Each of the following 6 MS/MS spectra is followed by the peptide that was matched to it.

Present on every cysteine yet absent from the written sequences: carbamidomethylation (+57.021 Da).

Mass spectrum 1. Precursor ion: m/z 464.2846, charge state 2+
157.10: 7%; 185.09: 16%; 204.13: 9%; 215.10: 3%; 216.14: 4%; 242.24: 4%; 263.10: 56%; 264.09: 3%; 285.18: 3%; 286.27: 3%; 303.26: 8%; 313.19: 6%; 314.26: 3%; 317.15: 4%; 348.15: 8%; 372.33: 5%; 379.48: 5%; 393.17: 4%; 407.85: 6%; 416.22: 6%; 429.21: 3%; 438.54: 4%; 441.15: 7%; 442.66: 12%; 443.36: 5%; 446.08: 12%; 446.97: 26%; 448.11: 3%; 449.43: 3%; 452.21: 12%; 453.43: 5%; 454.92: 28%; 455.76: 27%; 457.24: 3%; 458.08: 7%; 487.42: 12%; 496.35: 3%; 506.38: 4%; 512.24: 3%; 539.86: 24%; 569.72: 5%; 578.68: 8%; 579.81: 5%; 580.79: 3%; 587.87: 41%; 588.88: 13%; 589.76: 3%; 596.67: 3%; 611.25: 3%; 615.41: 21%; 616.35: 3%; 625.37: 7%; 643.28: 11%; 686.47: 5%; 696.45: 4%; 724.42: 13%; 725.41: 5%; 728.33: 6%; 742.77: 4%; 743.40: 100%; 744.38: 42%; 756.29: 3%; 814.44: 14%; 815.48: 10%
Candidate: LAGAQAIVGK [high]
Source protein: NTF2 domain-containing protein (KP509_05G064200, A0A8T2UMB4)
Species: Ceratopteris richardii
Measured neutral mass: 926.555 Da
Interpreted peaks:
204.13	y2
303.26	y3
416.22	y4
487.42	y5
615.41	y6
686.47	y7
743.40	y8
814.44	y9
185.09	b2
242.24	b3
313.19	b4
441.15	b5
512.24	b6
625.37	b7
724.42	b8
157.10	a2
696.45	a8
616.35	y6 M+1
744.38	y8 M+1

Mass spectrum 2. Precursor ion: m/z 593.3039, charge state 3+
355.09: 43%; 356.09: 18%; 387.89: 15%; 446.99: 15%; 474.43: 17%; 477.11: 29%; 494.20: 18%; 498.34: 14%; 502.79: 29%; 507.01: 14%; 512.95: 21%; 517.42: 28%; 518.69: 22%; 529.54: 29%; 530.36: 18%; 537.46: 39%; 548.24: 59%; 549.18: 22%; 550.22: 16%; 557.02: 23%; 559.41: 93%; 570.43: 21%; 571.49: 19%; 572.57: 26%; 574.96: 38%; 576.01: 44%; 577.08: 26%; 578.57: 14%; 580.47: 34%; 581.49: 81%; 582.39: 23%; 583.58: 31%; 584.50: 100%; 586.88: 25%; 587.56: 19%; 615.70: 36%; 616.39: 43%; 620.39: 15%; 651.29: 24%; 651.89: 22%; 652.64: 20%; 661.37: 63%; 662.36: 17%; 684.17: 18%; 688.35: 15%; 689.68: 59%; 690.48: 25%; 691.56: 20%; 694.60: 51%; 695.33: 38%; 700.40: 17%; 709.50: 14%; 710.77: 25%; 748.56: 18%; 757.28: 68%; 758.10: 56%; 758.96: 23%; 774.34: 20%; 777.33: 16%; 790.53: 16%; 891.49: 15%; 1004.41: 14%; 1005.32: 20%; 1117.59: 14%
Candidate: TYPNNDSVLLLADGSAK [high]
Measured neutral mass: 1776.890 Da
Interpreted peaks:
477.11	y5
548.24	y6
661.37	y7
387.89	y8++
537.46	y11++
757.28	y15++
891.49	b8
1004.41	b9
502.79	b9++
1117.59	b10
559.41	b10++
615.70	b11++
651.29	b12++
774.34	y8 or b7-H2O
587.56	precursor-H2O+++
549.18	y6 M+1
662.36	y7 M+1

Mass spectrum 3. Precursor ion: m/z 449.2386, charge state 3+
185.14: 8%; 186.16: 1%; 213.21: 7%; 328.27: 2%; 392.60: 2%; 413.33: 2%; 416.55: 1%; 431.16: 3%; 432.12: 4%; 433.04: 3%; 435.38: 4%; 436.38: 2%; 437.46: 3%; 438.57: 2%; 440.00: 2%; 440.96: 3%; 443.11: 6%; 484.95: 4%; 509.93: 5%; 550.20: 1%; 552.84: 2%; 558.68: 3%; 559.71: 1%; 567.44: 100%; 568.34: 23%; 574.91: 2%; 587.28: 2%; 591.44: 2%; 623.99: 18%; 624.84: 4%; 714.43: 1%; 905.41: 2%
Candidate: VLDIYEEHLSK [fairly high]
Source protein: glutathione transferase (KP509_07G051100, A0A8T2UEU9)
Species: Ceratopteris richardii
Measured neutral mass: 1344.694 Da
Interpreted peaks:
905.41	y7
509.93	y8++
567.44	y9++
623.99	y10++
213.21	b2
185.14	a2

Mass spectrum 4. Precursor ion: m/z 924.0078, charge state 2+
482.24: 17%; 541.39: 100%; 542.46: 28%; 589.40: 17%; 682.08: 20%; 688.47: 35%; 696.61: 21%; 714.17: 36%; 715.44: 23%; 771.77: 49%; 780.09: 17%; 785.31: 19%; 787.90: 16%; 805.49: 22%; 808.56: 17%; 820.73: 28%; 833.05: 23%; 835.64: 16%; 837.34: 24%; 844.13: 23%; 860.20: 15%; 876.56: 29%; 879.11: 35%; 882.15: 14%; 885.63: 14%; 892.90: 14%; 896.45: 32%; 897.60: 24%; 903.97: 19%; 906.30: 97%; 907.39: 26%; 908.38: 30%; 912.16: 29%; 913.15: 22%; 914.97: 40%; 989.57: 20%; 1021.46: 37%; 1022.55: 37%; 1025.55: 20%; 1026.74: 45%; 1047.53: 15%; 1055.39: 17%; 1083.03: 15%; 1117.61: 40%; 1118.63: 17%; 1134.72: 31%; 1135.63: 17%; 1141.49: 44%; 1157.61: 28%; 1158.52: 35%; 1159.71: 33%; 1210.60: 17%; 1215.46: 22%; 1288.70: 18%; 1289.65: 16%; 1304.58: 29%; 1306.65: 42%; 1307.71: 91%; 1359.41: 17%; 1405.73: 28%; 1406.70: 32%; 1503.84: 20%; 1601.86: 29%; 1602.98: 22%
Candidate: VTAGITGLIDM[Oxidation]AFPVVAR [fairly high]
Source protein: Fumarylacetoacetase-like C-terminal domain-containing protein (KP509_16G019200, A0A8T2T0L1)
Species: Ceratopteris richardii
Measured neutral mass: 1846.001 Da
Interpreted peaks:
541.39	y5
688.47	y6
906.30	y8
1021.46	y9
1134.72	y10
1304.58	y12
1405.73	y13
1306.65	b13
1601.86	b16
808.56	b9-H2O
1141.49	b12-H2O
1288.70	b13-H2O
914.97	precursor-H2O++
542.46	y5 M+1
907.39	y8 M+1
1135.63	y10 M+1
1289.65	b13-H2O M+1
1602.98	b16 M+1

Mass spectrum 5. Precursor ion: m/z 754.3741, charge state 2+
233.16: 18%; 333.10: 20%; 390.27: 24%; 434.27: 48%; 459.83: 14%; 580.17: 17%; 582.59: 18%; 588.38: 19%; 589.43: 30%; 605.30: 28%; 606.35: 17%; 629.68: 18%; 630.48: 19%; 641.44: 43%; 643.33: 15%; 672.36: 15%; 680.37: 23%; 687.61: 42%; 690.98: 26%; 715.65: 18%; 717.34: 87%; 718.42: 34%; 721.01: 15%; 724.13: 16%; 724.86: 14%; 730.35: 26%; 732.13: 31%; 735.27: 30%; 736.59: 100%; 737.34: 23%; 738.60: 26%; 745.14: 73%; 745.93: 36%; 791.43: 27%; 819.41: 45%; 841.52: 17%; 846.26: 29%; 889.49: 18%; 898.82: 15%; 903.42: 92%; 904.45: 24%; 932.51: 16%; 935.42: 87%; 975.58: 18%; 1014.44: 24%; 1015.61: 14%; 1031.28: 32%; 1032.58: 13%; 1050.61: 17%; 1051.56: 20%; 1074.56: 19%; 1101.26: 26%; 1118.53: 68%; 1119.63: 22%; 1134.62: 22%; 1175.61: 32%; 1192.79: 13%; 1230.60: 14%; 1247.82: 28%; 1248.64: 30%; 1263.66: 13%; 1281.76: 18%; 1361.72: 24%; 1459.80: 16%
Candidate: FLESQGESPVTWK [high]
Source protein: glycerate dehydrogenase (KP509_01G038500, A0A8T2VJ06)
Species: Ceratopteris richardii
Measured neutral mass: 1506.734 Da
Interpreted peaks:
333.10	y2
434.27	y3
630.48	y5
717.34	y6
846.26	y7
903.42	y8
1031.28	y9
1118.53	y10
1247.82	y11
390.27	b3
605.30	b5
791.43	b7
975.58	b9
1074.56	b10
1175.61	b11
1361.72	b12
1014.44	y9-NH3
1230.60	y11-NH3
588.38	b5-NH3
233.16	a2
745.14	precursor-H2O++
718.42	y6 M+1
904.45	y8 M+1
1015.61	y9-NH3 M+1
1119.63	y10 M+1

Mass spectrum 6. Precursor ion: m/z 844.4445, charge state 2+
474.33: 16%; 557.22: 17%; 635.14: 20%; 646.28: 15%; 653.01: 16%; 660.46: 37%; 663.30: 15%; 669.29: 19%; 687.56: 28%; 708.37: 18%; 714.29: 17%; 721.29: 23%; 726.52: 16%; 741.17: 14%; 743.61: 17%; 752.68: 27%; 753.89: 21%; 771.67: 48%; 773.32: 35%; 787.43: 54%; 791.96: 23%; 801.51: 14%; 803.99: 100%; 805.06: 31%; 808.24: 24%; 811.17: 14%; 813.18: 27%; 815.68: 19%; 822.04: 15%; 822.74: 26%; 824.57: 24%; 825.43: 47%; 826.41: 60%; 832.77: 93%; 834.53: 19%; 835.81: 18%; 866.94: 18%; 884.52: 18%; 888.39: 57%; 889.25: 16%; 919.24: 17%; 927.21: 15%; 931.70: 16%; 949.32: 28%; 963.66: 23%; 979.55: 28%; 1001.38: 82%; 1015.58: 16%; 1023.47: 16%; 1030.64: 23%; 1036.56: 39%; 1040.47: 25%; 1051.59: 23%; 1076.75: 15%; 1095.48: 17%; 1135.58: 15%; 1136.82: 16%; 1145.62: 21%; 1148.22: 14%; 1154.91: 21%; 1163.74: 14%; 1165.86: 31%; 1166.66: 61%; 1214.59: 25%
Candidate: MSQLNILTGQQGEIR [fairly high]
Source protein: Peroxidase (KP509_38G021800, A0A8T2Q3Q5)
Species: Ceratopteris richardii
Measured neutral mass: 1686.874 Da
Interpreted peaks:
474.33	y4
787.43	y7
888.39	y8
1001.38	y9
1214.59	b11
557.22	b5-NH3
669.29	b6-H2O
884.52	b8-NH3
889.25	y8 M+1

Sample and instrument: Derived from Ceratopteris richardii. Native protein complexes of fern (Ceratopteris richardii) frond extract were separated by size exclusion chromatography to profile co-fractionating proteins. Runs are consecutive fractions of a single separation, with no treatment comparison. Proteins were digested with trypsin. Recorded on Orbitrap Fusion. Fragment m/z values are accurate only to about 0.5.